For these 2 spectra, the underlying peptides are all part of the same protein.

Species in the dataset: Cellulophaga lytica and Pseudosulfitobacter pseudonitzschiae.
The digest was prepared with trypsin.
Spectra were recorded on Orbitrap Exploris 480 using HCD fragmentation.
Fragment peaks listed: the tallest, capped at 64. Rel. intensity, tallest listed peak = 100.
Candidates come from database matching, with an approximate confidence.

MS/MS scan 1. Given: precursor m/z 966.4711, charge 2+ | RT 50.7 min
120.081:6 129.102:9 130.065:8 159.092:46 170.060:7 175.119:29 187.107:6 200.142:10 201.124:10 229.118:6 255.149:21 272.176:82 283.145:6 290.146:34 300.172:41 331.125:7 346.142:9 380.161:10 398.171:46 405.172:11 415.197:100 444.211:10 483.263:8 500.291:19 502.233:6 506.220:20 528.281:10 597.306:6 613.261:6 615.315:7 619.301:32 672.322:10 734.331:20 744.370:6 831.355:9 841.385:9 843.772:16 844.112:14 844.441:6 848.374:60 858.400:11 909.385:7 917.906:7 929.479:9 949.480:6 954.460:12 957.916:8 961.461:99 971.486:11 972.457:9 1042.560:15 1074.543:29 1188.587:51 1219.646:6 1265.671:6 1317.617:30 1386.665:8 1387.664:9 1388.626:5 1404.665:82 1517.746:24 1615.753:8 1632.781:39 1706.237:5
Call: WLDISENILNDLTDDR - near certain, 99%
Labelled peaks:
120.081 6 ?
129.102 9 ?
130.065 8 ?
159.092 46 immonium W
170.060 7 ?
175.119 29 y1
187.107 6 ?
200.142 10 ?
201.124 10 internal IS
229.118 6 internal LD
255.149 21 ?
272.176 82 a2
283.145 6 ?
290.146 34 y2
300.172 41 b2
331.125 7 internal SEN
346.142 9 ?
380.161 10 ?
398.171 46 ?
405.172 11 y3
415.197 100 b3
444.211 10 internal ISEN
483.263 8 ?
500.291 19 a4
502.233 6 ?
506.220 20 y4
528.281 10 b4
597.306 6 b5-18
613.261 6 ?
615.315 7 b5
619.301 32 y5
672.322 10 ?
734.331 20 y6
744.370 6 ?
831.355 9 y7-17
841.385 9 ?
843.772 16 ?
844.112 14 ?
844.441 6 ?
848.374 60 y7
858.400 11 b7
909.385 7 ?
917.906 7 ?
929.479 9 ?
949.480 6 ?
954.460 12 b8-17
957.916 8 ?
961.461 99 y8
971.486 11 b8
972.457 9 ?
1042.560 15 ?
1074.543 29 y9
1188.587 51 y10
1219.646 6 ?
1265.671 6 ?
1317.617 30 y11
1386.665 8 y12-18
1387.664 9 y12-18 isotope
1388.626 5 ?
1404.665 82 y12
1517.746 24 y13
1615.753 8 y14-17
1632.781 39 y14
1706.237 5 ?

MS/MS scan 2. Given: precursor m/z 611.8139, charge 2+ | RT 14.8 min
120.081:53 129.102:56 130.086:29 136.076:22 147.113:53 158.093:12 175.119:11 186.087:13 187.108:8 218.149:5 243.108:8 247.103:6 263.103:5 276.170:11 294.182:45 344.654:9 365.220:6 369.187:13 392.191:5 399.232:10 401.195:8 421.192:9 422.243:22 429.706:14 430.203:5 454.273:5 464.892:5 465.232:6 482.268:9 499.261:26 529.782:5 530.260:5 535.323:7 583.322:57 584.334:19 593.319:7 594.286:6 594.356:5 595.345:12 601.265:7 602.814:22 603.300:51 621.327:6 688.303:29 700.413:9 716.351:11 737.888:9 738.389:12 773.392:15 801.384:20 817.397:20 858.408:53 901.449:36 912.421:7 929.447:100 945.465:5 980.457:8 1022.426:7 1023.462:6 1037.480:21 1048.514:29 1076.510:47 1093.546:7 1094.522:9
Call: RENSNSLGAFK - near certain, 99%
Labelled peaks:
120.081 53 immonium F
129.102 56 y1-18
130.086 29 y1-17
136.076 22 ?
147.113 53 y1
158.093 12 ?
175.119 11 ?
186.087 13 ?
187.108 8 ?
218.149 5 ?
243.108 8 ?
247.103 6 ?
263.103 5 ?
276.170 11 y2-18
294.182 45 y2
344.654 9 b6^2
365.220 6 y3
369.187 13 ?
392.191 5 b7-18^2
399.232 10 ?
401.195 8 b7^2
421.192 9 b8-17^2
422.243 22 y4
429.706 14 b8^2
430.203 5 ?
454.273 5 ?
464.892 5 ?
465.232 6 b9^2
482.268 9 ?
499.261 26 ?
529.782 5 ?
530.260 5 ?
535.323 7 y5
583.322 57 ?
584.334 19 ?
593.319 7 ?
594.286 6 ?
594.356 5 ?
595.345 12 ?
601.265 7 b5
602.814 22 prec-18^2
603.300 51 prec-17^2
621.327 6 ?
688.303 29 b6
700.413 9 ?
716.351 11 ?
737.888 9 ?
738.389 12 ?
773.392 15 a7
801.384 20 b7
817.397 20 ?
858.408 53 b8
901.449 36 a9
912.421 7 b9-17
929.447 100 b9
945.465 5 ?
980.457 8 ?
1022.426 7 ?
1023.462 6 ?
1037.480 21 ?
1048.514 29 y10-18
1076.510 47 b10
1093.546 7 ?
1094.522 9 ?
Further peaks fit a co-eluting peptide: NAGYTSVMSHR/2 at m/z 611.79, with y1 175.119, b2 186.087, b3 243.108, y6 716.351, y7 817.397, y8 980.457, y9 1037.480

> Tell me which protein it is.
histidine kinase (Celly_3143, F0RE05, Cellulophaga lytica).

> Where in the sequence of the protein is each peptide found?
WLDISENILNDLTDDR (277-292), RENSNSLGAFK (371-381).

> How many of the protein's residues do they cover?
The peptides cover 27 of the 684 residues, i.e. 4%.